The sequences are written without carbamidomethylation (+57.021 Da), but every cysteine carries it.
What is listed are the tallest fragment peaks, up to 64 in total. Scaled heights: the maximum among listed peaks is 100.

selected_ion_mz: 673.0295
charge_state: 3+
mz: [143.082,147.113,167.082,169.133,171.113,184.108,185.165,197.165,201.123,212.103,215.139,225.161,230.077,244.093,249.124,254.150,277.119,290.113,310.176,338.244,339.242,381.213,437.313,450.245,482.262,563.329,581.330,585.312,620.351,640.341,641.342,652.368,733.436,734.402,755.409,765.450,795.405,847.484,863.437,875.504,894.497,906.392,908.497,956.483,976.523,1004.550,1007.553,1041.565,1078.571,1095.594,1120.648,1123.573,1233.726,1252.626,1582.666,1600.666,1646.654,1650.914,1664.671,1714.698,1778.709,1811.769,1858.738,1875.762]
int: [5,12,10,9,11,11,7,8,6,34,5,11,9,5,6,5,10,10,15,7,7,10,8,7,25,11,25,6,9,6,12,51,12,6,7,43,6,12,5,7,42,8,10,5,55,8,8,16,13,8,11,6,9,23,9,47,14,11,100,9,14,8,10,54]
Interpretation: LGAAHLGLNQ[Deamidated]FELAVTAYK
Probability: 90%
Next best: LGAAHLGLN[Deamidated]QFELAVTAYK (5%)
Too few site-determining ions to place the modification firmly.
Formula: C93H145N23O27
Theoretical neutral mass: 2016.0680 Da
Mass error: -0.7 ppm
Bond coverage: 15 of 18
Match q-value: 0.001
Neutral mass: 2016.067 Da
Fragment assignments (first sequence):
147.113 → y1
171.113 → b2
310.176 → y2
381.213 → y3
450.245 → b5
482.262 → y4
563.329 → b6
581.330 → y5
620.351 → b7
652.368 → y6
733.436 → b8
765.450 → y7
847.484 → b9
894.497 → y8
976.523 → b10
1041.565 → y9
1252.626 → b12

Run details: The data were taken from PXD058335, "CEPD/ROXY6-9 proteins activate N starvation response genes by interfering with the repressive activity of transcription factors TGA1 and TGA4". Sample from Arabidopsis thaliana. Conditions of this sample: strain: Col-0; material: root; treatment: biotin 150 µM, 1 h; extract: streptavidin pull-down of biotinylated proteins. Proteins were cut into peptides with trypsin. The mass spectrometer was Q Exactive HF. Peaks come from MaxQuant's processed lists, in which most multiply charged fragments are given as 1+.